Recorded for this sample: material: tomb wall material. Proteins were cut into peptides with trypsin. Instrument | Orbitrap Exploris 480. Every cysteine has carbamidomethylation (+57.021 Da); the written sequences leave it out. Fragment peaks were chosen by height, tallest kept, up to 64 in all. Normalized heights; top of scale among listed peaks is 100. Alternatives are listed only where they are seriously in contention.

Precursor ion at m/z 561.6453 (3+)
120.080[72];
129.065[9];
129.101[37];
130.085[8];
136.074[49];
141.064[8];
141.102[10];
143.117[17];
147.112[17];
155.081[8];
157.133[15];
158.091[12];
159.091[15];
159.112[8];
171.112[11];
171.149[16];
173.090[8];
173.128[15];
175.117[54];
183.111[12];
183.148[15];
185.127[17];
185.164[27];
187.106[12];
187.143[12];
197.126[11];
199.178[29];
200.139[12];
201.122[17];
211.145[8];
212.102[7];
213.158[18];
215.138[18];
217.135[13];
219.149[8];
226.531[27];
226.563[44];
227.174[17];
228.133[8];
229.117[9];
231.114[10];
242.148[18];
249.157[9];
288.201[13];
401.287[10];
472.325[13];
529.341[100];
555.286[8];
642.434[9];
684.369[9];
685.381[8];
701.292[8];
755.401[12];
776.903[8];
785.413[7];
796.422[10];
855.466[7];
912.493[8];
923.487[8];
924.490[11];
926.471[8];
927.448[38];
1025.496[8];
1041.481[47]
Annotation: 158.091 y1-NH3+; 175.117 y1+; 199.178 a2+; 227.174 b2+; 242.148 internal-IGA; 288.201 y2+; 401.287 y3+; 472.325 y4+; 529.341 y5+; 642.434 y6+; 684.369 b6+; 755.401 b7+; 776.903 y15-NH3++; 785.413 y15++; 927.448 b9+; 1041.481 b10+
Rank 1: LLDEGRAGDNIGALLR
Assignment confidence: confident, 99%
PTMs: none; Chemical formula: C71H123N23O24; Backbone bonds with an ion: 11 of 15; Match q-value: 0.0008; Measured neutral mass: 1681.914 Da